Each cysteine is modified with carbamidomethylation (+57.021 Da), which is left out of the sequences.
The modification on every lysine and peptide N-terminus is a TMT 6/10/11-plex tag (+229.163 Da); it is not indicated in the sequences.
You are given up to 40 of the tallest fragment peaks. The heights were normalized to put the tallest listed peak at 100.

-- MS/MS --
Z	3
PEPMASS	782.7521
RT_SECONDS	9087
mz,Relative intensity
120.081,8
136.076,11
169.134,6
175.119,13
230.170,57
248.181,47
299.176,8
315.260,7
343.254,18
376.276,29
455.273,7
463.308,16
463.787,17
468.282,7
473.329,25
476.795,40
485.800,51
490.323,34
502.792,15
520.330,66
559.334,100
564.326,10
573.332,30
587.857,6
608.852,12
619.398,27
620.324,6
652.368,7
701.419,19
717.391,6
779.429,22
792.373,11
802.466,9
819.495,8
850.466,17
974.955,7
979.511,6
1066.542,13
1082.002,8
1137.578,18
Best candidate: LFPNTM[+15.9949]LFASEACVGSK
Posterior probability: 90%
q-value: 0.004; From protein: Lysosomal acid glucosylceramidase (GBA1, P04062)
Assigned peaks: imm. F (120.081) | cleaved tag (230.170) | a1 (315.260) | b1 (343.254) | y1 (376.276) | y2 (463.308) | b2 (490.323) | y3 (520.330) | y4 (619.398) | b4 (701.419) | y5 (779.429) | b5 (802.466) | y6 (850.466) | y7 (979.511) | y8 (1066.542) | y9 (1137.578)

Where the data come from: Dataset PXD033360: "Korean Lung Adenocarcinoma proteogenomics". Source species: Homo sapiens. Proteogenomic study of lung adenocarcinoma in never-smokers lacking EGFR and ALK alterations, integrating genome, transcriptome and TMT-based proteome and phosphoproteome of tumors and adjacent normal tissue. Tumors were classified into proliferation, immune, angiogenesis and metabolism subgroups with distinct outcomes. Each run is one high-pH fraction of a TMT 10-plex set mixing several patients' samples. The sample: material: lung tissue; clinical group: never-smoker lung adenocarcinoma without EGFR or ALK alteration; extract: tryptic peptides, high-pH reversed-phase fraction, global proteome; fraction: 2. The protein sample was treated with trypsin for digestion. MS2 spectra: HCD, acquired on Q Exactive.